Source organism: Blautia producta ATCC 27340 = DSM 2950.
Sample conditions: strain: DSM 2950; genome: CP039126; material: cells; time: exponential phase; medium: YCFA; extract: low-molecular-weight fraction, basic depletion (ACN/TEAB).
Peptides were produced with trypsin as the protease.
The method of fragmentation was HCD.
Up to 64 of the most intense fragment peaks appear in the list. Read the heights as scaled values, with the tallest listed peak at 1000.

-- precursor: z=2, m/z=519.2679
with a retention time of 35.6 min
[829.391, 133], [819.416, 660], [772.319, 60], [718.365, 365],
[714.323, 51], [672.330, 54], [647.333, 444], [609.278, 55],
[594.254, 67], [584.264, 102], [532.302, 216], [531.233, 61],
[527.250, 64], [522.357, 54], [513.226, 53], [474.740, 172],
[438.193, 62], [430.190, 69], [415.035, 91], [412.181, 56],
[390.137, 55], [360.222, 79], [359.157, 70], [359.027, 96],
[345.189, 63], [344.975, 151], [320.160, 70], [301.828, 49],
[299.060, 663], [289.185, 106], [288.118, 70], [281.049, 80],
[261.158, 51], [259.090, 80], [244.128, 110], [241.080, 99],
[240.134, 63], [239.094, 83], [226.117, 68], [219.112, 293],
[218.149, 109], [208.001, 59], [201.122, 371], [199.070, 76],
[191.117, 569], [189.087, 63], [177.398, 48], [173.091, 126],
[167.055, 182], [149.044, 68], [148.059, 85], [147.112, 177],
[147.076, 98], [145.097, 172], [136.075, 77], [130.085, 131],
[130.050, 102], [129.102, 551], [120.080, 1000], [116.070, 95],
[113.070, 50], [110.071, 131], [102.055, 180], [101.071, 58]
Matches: {"AFTADATAAAK": "99%"}
Mods: none
Theoretical neutral mass: 1036.5189 Da
Error: +2.2 ppm
Cleavages seen: 8 of 10
From protein: Phage tail protein (GXM18_27470, A0ABX6JFA8)
Protein's organism: Blautia producta
Order not fixed by the main ion series: A1-F2, A6-T7
Explained peaks:
120.080 → immonium F
819.416 → y9
191.117 → a2
129.102 → y1-H2O
647.333 → y7
201.122 → y2-NH3
718.365 → y8
219.112 → b2
532.302 → y6
147.112 → y1
474.740 → y10-H2O++
145.097 → internal TA-CO
130.085 → y1-NH3
173.091 → internal TA
244.128 → internal ATA
218.149 → y2
289.185 → y3
360.222 → y4
359.157 → internal TADA
288.118 → internal TAD
320.160 → b3
226.117 → internal ATA-H2O